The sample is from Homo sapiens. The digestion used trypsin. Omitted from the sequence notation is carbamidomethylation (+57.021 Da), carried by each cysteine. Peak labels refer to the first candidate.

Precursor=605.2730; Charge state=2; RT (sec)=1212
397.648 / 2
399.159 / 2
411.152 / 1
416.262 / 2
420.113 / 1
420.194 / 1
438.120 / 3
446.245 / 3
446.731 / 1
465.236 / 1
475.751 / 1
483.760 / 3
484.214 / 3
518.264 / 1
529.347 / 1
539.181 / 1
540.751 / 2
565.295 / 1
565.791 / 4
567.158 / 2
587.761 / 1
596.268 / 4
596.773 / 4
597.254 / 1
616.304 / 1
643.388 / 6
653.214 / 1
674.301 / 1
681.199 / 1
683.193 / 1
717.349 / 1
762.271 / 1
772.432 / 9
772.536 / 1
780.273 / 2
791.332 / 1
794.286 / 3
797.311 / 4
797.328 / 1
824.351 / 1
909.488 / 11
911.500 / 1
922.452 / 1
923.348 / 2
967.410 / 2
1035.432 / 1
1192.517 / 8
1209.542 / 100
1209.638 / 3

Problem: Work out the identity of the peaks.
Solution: y3 416.262, y4 529.347, y5 643.388, y6 772.432, y7 909.488, y8^2+ 483.760, b3 438.120, b4 567.158, b5 681.199, b6 794.286, b6^2+ 397.648, b8 1035.432, y7-H2O^2+ 446.245, y7-NH3^2+ 446.731, parent-H2O^2+ 596.268, parent 1209.542, parent-H2O^2+ iso1 596.773

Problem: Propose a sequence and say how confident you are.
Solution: Y(+79.97)GHENLQLR
How sure: high

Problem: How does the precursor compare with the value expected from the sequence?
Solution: Referenced to the computed m/z of 605.2742, the error is -2.1 ppm.